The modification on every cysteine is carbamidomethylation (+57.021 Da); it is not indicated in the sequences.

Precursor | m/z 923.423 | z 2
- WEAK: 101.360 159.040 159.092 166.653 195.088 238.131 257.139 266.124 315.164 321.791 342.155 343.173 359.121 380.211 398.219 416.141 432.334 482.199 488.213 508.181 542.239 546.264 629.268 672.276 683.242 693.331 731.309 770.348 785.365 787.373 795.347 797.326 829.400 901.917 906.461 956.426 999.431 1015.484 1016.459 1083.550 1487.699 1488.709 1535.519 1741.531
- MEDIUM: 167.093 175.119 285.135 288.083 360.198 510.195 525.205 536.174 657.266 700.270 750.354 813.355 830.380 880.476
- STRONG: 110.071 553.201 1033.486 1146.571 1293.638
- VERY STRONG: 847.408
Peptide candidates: {"(+43.01)-DEAGHFLWPGFGENAR": "confident"}
Modified residues: carbamylation on the N-terminus
Theoretical neutral mass: 1844.8230 Da
Explained intensity: 83%
Bonds covered: 13 of 15
Protein: Phosphoenolpyruvate carboxykinase [GTP], mitochondrial (PCK2, Q16822)
Protein positions: 538-553
Species: Homo sapiens
Stretches of unproven order: G12-E13, N14-A15
Interpreted peaks:
175.119: y1
360.198: y3
546.264: y5
693.331: y6
750.354: y7
847.408: y8
1033.486: y9
1146.571: y10
1293.638: y11
159.040: b1
288.083: b2
359.121: b3
416.141: b4
553.201: b5
700.270: b6
813.355: b7
999.431: b8
343.173: y3-17
829.400: y8-18
830.380: y8-17
1015.484: y9-18
1016.459: y9-17
795.347: b7-18
525.205: a5
672.276: a6
167.093: int(GH-28)
195.088: int(GH)
257.139: int(HF-28)
266.124: int(AGH)
285.135: int(HF)
342.155: int(GHF)
398.219: int(HFL)
488.213: int(PGFGE)
110.071: H immonium
159.092: W immonium

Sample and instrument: This sample is of Homo sapiens origin. Recorded for this sample: clinical group: histologically normal; time: adult; material: kidney; extract: basic reversed-phase peptide fractionation; method: basic reversed-phase fractionation, LTQ Orbitrap Velos; fraction: 17. enzyme=trypsin. Tandem mass spectra were obtained by HCD.